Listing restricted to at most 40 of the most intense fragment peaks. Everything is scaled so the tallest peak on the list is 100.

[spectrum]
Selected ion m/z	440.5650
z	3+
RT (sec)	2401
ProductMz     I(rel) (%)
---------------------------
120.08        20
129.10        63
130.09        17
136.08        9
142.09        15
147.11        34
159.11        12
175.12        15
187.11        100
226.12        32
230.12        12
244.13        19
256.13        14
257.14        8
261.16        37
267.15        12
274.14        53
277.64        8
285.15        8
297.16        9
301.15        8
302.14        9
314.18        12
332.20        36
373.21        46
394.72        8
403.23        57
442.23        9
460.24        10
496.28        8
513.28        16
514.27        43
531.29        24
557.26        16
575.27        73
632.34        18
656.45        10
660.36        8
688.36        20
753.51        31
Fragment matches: y1 +K (147.11) | y2 +N (261.16) | y3 +A (332.20) | y4 +A (403.23) | y5 +Q (531.29) | y6 +T (632.34) | b2 +SK(+58.01) (274.14) | b3 +V (373.21) | b3 2+ (187.11) | b4 +S (460.24) | b5 +D (575.27) | b6 +L (688.36) | y1-H2O (129.10) | y1-NH3 (130.09) | y2-NH3 (244.13) | y5-NH3 (514.27) | b2-H2O (256.13) | b4-H2O (442.23) | b5-H2O (557.26) | a6 (660.36) | TQ internal (230.12) | TQA internal (301.15) | VSD internal (302.14)
Suggested sequence: SK(+58.01)VSDLTQAANK - 0.70

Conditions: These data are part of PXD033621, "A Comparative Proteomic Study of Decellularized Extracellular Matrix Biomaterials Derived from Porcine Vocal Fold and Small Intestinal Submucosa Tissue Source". The biological source of the sample is Sus scrofa. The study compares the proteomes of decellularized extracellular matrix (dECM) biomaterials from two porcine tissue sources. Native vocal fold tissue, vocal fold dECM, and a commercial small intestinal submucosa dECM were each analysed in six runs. Experimental condition: material: small intestinal submucosa; treatment: decellularized (commercial). The protein sample was treated with trypsin for digestion. MS instrument: Orbitrap Fusion.